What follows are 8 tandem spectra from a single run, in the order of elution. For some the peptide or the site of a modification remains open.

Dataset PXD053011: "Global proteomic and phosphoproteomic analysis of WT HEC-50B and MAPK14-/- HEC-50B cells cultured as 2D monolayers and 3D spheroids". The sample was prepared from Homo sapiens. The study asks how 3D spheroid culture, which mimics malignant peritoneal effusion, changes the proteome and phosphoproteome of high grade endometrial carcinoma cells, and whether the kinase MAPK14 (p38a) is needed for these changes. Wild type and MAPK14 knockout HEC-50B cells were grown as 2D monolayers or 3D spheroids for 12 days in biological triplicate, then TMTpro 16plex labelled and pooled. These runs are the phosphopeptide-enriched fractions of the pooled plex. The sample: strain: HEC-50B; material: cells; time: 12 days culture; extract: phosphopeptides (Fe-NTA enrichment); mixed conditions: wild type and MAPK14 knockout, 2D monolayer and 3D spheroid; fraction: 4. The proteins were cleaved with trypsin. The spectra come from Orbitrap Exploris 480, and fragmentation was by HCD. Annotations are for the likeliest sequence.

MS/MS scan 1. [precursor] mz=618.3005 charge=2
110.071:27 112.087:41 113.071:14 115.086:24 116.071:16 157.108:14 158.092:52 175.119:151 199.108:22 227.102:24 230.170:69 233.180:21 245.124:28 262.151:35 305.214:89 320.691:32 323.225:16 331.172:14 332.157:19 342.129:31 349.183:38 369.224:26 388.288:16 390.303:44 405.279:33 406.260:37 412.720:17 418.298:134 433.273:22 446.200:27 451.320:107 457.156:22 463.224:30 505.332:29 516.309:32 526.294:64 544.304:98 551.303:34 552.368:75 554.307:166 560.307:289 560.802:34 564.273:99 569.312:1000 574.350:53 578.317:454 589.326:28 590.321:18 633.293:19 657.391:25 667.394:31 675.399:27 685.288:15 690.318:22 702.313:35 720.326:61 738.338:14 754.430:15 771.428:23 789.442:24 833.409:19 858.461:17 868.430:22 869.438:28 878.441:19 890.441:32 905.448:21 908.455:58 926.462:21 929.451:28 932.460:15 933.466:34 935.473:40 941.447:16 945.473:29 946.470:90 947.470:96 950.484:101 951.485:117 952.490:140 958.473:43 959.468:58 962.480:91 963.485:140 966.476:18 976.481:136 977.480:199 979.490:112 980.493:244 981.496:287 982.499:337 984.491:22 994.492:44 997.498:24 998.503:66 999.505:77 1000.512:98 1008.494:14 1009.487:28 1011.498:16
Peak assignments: 112.09 imm. R-NH3 | 157.11 y1-H2O | 158.09 y1-NH3 | 175.12 y1 | 245.12 y2-NH3 | 262.15 y2 | 305.21 tag ion | 331.17 y3-H2O | 332.16 y3-NH3 | 349.18 y3 | 390.30 a1 | 418.30 b1 | 446.20 y4-NH3 | 463.22 y4 | 505.33 b2 | 564.27 y5 | 569.31 parent-H3PO4++ | 574.35 b3-H3PO4 | 633.29 y6-H3PO4 | 675.40 b4-H3PO4 | 720.33 y7-H3PO4 | 789.44 b5-H3PO4
Shortlist:
1) [+304.2071]-LSS[+79.9663]TNSSR, near certain, 98%
Modifications: a TMTpro tag on the N-terminus and phosphorylation on S3
Intensity explained: 29%
Bond coverage: 7 of 7
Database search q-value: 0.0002

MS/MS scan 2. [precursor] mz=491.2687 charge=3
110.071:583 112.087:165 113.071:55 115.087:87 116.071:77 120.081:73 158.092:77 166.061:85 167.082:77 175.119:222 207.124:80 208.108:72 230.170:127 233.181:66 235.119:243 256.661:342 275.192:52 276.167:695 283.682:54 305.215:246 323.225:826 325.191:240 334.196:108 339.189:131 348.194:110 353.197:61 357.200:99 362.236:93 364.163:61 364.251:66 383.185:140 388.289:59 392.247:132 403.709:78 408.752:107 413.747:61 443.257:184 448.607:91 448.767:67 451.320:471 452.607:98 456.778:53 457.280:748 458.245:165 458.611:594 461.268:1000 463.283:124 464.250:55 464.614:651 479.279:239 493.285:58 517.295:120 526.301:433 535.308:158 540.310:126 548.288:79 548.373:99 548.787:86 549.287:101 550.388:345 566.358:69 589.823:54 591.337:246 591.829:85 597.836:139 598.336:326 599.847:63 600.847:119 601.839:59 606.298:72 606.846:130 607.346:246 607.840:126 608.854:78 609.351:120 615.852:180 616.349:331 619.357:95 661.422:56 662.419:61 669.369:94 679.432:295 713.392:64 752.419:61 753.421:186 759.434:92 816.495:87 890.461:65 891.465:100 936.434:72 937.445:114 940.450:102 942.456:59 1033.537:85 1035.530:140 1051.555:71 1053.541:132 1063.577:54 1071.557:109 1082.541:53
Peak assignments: 110.07 imm. H | 305.22 tag ion | 348.19 b4-H3PO4++ | 364.16 internal PHE | 364.25 a1 | 392.25 b1 | 408.75 y4++ | 448.77 y5-NH3++ | 451.32 y1 | 457.28 y5++ | 458.61 parent-H3PO4+++ | 461.27 b2-H3PO4 | 550.39 y2 | 661.42 y3-H2O | 679.43 y3 | 816.50 y4
Shortlist:
1) [+304.2071]-SS[+79.9663]PHEVK[+304.2071], very likely, 90%
Modifications: a TMTpro tag on the N-terminus, phosphorylation on S2 and a TMTpro tag on K7
Intensity explained: 30%
Bond coverage: 6 of 6
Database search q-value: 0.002

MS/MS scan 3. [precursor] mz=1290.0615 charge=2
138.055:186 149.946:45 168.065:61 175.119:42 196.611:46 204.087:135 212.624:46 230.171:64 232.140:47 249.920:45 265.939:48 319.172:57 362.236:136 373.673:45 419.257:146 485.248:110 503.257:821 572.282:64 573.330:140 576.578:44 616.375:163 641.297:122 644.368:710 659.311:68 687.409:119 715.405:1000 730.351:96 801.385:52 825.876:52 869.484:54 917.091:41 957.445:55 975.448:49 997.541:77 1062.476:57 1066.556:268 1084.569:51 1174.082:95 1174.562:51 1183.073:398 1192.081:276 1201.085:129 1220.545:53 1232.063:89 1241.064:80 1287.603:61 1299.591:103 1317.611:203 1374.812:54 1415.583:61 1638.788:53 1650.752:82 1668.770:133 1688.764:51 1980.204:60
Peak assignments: 175.12 y1 | 232.14 y2 | 319.17 y3 | 362.24 b1 | 419.26 b2 | 485.25 y5-H2O | 503.26 y5 | 572.28 y6-H3PO4 | 573.33 b4 | 616.38 a5 | 644.37 b5 | 659.31 y7-H3PO4 | 687.41 a6 | 715.41 b6 | 730.35 y8-H3PO4 | 801.39 y9-H3PO4 | 869.48 b8 | 975.45 y11-H3PO4 | 997.54 b10 | 1062.48 y12-H3PO4 | 1066.56 b11-H3PO4 | 1220.55 y14-H3PO4 | 1241.06 parent-H3PO4++ | 1317.61 y15-H3PO4 | 1415.58 y15
Shortlist:
1) [+304.2071]-GGPGAAPGGAS[+79.9663]PASSSSAASS[+79.9663]PSSGR, very likely, 95%
Modifications: a TMTpro tag on the N-terminus, phosphorylation on S11 and phosphorylation on S21
Intensity explained: 63%
Bond coverage: 12 of 25

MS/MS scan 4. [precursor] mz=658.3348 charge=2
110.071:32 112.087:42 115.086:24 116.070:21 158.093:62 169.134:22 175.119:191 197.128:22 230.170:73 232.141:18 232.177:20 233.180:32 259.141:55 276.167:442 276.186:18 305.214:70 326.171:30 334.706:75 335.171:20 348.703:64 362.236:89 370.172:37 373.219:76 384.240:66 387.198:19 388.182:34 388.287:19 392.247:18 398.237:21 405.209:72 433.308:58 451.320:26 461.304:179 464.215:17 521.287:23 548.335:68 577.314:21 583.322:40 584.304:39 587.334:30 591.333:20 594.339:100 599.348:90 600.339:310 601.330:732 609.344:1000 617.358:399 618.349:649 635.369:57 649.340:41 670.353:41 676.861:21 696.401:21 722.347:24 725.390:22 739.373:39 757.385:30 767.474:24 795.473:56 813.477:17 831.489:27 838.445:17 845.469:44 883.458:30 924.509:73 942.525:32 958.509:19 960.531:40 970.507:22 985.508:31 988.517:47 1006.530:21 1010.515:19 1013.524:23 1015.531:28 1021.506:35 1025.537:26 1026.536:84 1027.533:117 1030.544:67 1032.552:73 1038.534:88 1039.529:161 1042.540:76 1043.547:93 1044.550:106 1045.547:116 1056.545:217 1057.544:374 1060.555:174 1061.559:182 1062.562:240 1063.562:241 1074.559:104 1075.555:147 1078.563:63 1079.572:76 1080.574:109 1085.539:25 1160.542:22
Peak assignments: 112.09 imm. R-NH3 | 158.09 y1-NH3 | 175.12 y1 | 259.14 y2-NH3 | 276.17 y2 | 305.21 tag ion | 326.17 internal PVE | 362.24 b1 | 387.20 y3-H2O | 388.18 y3-NH3 | 405.21 y3 | 433.31 a2 | 461.30 b2 | 548.34 b3 | 583.32 y5-H2O | 584.30 y5-NH3 | 601.33 y5 | 609.34 parent-H3PO4++ | 617.36 b4-H3PO4 | 670.35 y6-H3PO4 | 757.39 y7-H3PO4 | 813.48 b6-H3PO4 | 942.53 b7-H3PO4
Shortlist:
1) [+304.2071]-GVSS[+79.9663]PVETR, near certain, 99%
Modifications: a TMTpro tag on the N-terminus and phosphorylation on S4
Intensity explained: 40%
Bond coverage: 7 of 8
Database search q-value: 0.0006

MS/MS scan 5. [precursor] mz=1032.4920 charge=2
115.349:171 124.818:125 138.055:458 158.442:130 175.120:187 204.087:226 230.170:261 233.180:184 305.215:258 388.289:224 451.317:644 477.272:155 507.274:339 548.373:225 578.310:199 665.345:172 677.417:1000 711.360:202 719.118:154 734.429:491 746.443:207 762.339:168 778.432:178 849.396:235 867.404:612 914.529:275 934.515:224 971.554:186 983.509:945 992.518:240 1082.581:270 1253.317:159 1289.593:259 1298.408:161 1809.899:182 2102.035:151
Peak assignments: 305.22 tag ion | 451.32 y1 | 507.27 b2 | 578.31 b3 | 665.35 b4 | 677.42 y3 | 746.44 y4-H3PO4 | 849.40 b6-H2O | 867.40 b6 | 914.53 y6-H3PO4 | 971.55 y7-H3PO4 | 983.51 parent-H3PO4++ | 1289.59 b11-H3PO4
Shortlist:
1) [+304.2071]-SDASSDQGPAS[+79.9663]PEK[+304.2071], near certain, 99%
Modifications: a TMTpro tag on the N-terminus, phosphorylation on S11 and a TMTpro tag on K14
Intensity explained: 52%
Bond coverage: 6 of 13
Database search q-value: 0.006

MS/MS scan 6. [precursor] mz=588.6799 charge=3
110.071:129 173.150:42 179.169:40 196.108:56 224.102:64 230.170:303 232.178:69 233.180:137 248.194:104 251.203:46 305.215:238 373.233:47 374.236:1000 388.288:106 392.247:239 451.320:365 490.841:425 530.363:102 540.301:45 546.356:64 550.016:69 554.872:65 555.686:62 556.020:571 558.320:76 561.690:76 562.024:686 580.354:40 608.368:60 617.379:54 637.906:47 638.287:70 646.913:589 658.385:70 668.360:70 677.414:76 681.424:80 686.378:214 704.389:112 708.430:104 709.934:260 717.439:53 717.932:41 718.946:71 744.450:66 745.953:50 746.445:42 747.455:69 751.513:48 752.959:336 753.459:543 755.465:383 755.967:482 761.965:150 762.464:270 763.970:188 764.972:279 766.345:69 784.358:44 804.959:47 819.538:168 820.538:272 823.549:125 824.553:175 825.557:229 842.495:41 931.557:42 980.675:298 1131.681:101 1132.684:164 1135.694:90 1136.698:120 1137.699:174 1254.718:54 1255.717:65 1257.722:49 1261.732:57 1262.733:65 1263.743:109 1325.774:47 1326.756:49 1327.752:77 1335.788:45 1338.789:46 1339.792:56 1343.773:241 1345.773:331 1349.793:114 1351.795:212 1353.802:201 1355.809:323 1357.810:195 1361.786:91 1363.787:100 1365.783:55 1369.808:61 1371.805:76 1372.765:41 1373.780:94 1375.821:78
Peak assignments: 305.22 tag ion | 392.25 b1 | 451.32 y1 | 490.84 y3++ | 556.02 parent-H3PO4+++ | 608.37 b6-H3PO4++ | 637.91 y6-H3PO4++ | 686.38 b4-H3PO4 | 766.35 b4-H2O | 784.36 b4 | 980.68 y3
Shortlist:
1) [+304.2071]-SS[+79.9663]QPPK[+304.2071]K[+304.2071], toss-up, 50%
2) [+304.2071]-SS[+79.9663]PQPK[+304.2071]K[+304.2071], long shot, 25%
These differ by one swap of neighbours.

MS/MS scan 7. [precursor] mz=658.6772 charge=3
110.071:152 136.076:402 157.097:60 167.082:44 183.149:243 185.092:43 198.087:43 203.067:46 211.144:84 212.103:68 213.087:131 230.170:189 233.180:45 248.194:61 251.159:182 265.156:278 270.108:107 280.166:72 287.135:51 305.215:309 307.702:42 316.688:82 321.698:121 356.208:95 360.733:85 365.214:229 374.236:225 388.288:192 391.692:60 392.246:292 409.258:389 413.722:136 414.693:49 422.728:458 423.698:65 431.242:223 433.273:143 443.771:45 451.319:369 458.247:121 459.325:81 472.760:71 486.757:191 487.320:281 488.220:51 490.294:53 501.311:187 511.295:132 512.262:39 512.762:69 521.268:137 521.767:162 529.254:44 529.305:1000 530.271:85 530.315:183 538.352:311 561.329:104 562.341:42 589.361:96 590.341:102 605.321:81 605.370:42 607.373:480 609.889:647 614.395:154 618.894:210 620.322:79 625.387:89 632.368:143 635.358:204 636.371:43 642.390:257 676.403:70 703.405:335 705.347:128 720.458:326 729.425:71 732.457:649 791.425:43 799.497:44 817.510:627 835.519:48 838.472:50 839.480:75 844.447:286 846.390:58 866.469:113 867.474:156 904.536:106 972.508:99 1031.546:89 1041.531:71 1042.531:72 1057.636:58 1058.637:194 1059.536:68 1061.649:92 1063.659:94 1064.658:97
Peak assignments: 110.07 imm. H | 157.10 internal SP-CO | 167.08 internal SP-H2O | 183.15 internal PL-CO | 185.09 internal SP | 203.07 internal SD | 211.14 internal PL | 265.16 b2++ | 305.22 tag ion | 321.70 b3++ | 356.21 b4-H2O++ | 360.73 y4-H3PO4++ | 365.21 b4++ | 392.25 b1 | 409.26 y5-H3PO4++ | 413.72 b5-H2O++ | 422.73 b5++ | 451.32 y1 | 458.25 y5++ | 486.76 b6++ | 501.31 a2 | 511.30 b2-H2O | 521.27 b7-H2O++ | 521.77 b7-H2O++ 13C | 529.31 b2 | 530.27 b7++ | 538.35 y2 | 607.37 y3-H3PO4 | 614.40 a3 | 642.39 b3 | 705.35 y3 | 720.46 y4-H3PO4 | 729.43 b4 | 817.51 y5-H3PO4 | 844.45 b5 | 904.54 y6-H3PO4 | 972.51 b6 | 1031.55 a7 | 1041.53 b7-H2O | 1042.53 b7-H2O 13C | 1059.54 b7
Shortlist:
1) [+304.2071]-SHISDQSPLS[+79.9663]SK[+304.2071], very likely, 95%
Modifications: a TMTpro tag on the N-terminus, phosphorylation on S10 and a TMTpro tag on K12
Intensity explained: 54%
Bond coverage: 10 of 11
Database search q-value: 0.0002

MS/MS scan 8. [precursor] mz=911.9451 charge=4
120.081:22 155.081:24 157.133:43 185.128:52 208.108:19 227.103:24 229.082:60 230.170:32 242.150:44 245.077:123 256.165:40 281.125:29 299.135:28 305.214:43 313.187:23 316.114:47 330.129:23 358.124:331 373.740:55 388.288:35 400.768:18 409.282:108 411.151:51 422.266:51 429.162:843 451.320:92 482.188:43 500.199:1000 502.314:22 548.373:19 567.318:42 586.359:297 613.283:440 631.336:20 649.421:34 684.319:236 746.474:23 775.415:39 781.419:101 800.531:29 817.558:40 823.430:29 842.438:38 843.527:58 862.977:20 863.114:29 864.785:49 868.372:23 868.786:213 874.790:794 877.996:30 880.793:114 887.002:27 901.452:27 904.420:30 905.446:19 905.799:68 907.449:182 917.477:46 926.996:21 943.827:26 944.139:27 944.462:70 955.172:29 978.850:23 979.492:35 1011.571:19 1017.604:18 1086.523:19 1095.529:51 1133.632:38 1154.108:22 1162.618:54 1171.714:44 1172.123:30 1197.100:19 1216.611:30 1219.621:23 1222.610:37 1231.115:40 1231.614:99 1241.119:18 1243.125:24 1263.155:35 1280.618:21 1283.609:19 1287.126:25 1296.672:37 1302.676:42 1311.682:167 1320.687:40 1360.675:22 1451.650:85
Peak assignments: 155.08 internal PG | 157.13 internal AL-CO | 185.13 internal AL | 227.10 internal EP | 229.08 b2 | 242.15 internal LQ | 245.08 internal DE | 256.17 internal AAL | 299.14 internal PGGS | 305.21 tag ion | 313.19 internal ALQ | 316.11 internal DEA | 330.13 a3 | 358.12 b3 | 400.77 y4-NH3++ | 409.28 y4++ | 411.15 b4-H2O | 429.16 b4 | 451.32 y1 | 482.19 b5-H2O | 500.20 b5 | 502.31 y6++ | 586.36 y8++ | 613.28 b6 | 684.32 b7 | 800.53 y4-NH3 | 817.56 y4 | 878.00 y14-H3PO4++ | 907.45 y25+++ | 1162.62 y21-H3PO4++ | 1171.71 y8 | 1263.16 y24-H3PO4++ | 1311.68 y25-H3PO4++ | 1360.68 y25++
Shortlist:
1) [+42.0106]-ADEAALALQPGGSPSAAGADREAASS[+79.9663]PAGEPLRK[+304.2071], toss-up, 55%
2) [+42.0106]-ADEAALALQPGGSPSAAGADREAAS[+79.9663]SPAGEPLRK[+304.2071], long shot, 15%
3) [+42.0106]-ADEAALALQPGGSPS[+79.9663]AAGADREAASSPAGEPLRK[+304.2071], long shot, 15%
4) [+42.0106]-ADEAALALQPGGS[+79.9663]PSAAGADREAASSPAGEPLRK[+304.2071], long shot, 5%
Same sequence; the site is what is uncertain.